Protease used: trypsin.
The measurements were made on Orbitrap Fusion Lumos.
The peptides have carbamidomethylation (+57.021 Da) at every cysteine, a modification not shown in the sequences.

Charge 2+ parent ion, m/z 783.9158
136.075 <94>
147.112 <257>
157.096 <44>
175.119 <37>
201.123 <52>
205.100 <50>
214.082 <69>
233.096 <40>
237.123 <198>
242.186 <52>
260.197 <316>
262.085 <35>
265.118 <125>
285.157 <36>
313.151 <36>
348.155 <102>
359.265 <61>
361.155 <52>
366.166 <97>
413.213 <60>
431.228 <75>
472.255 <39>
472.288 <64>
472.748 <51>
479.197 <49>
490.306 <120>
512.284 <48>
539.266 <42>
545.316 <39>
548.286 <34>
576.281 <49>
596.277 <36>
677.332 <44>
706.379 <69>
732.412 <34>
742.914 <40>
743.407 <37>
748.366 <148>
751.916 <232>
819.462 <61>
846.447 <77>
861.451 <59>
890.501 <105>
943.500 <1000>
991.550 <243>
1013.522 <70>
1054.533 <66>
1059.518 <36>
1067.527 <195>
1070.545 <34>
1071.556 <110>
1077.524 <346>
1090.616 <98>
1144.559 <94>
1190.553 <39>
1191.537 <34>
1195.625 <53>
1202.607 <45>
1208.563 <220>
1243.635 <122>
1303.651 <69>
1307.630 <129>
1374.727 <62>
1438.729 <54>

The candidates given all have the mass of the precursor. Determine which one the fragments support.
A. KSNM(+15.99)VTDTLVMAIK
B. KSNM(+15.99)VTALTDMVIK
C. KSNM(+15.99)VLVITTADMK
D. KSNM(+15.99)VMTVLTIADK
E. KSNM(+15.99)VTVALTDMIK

B, i.e. KSNM(+15.99)VTALTDMVIK.

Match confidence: very strong, 99%
Annotated peaks: 1077.524 (b10), 260.197 (y2), 147.112 (y1), 991.550 (y9), 751.916 (parent-CH4SO^2), 1208.563 (b11), 748.366 (b7), 1307.630 (b12), 1243.635 (b12-CH4SO), 490.306 (y4), 890.501 (y8), 1090.616 (y10), 1144.559 (b11-CH4SO), 431.228 (b8^2), 1013.522 (b10-CH4SO), 706.379 (y6), 1374.727 (y13-CH4SO), 359.265 (y3), 819.462 (y7), 413.213 (b4-CH4SO), 861.451 (b8), 1438.729 (y13), 201.123 (int. VT), 242.186 (y2-H2O), 361.155 (int. NM(+15.99)V), 472.748 (b9-H2O^2), 576.281 (b5), 512.284 (b5-CH4SO), 677.332 (b6), 539.266 (b10^2), 1190.553 (b11-H2O), 1059.518 (b10-H2O), 313.151 (b3-NH3), 596.277 (b11-NH3^2), 262.085 (int. NM(+15.99)), 1191.537 (b11-NH3), 548.286 (a5)
Another precursor seems to contribute: TYTMQPGGPYPSLR (2+), giving 175.119 (y1), 265.118 (b2), 366.166 (b3), 472.288 (y4), 846.447 (y8), 943.500 (y9), 1071.556 (y10), 1303.651 (y12)